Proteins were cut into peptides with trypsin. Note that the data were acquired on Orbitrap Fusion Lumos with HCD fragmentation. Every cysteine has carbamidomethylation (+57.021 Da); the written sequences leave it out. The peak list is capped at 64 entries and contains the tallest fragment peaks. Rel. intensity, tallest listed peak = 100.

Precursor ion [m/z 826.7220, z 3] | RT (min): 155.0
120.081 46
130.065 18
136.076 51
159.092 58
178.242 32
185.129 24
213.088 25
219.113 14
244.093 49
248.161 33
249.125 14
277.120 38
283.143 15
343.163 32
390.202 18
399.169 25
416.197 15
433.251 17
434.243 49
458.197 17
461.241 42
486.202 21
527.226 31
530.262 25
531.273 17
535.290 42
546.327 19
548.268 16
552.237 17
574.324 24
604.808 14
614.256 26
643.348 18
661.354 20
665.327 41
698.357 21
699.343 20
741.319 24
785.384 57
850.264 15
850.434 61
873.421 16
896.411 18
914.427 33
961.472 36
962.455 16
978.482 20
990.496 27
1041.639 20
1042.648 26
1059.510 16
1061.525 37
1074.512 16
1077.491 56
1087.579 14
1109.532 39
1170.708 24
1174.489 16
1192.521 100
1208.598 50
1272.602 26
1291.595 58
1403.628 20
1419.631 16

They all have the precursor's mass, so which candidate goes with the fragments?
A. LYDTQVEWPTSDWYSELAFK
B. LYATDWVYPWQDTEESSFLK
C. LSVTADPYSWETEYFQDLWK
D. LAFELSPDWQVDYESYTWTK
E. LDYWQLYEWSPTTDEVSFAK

D, which is LAFELSPDWQVDYESYTWTK.

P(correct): 0.99
Ion assignments: 120.081 imm F | 136.076 imm Y | 159.092 imm W | 185.129 b2 | 213.088 int(PD) | 219.113 int(AF) | 248.161 y2 | 249.125 int(FE-CO) | 277.120 int(FE) | 343.163 int(QVD) | 390.202 int(FEL) | 399.169 int(PDW) | 434.243 y3 | 461.241 b4 | 486.202 int(SPDW) | 527.226 int(PDWQ) | 535.290 y4 | 546.327 a5 | 574.324 b5 | 643.348 b6-H2O | 661.354 b6 | 698.357 y5 | 741.319 int(PDWQVD) | 785.384 y6 | 896.411 y7-H2O | 914.427 y7 | 1059.510 b9 | 1077.491 y8 | 1192.521 y9 | 1291.595 y10 | 1419.631 y11
Likely co-fragmented peptide: GELDHLPEVAFYMQGGIDDVFK (3+), giving 665.327 b6 | 850.434 y8 | 990.496 b9 | 1061.525 b10 | 1109.532 y10 | 1208.598 b11 | 1272.602 y11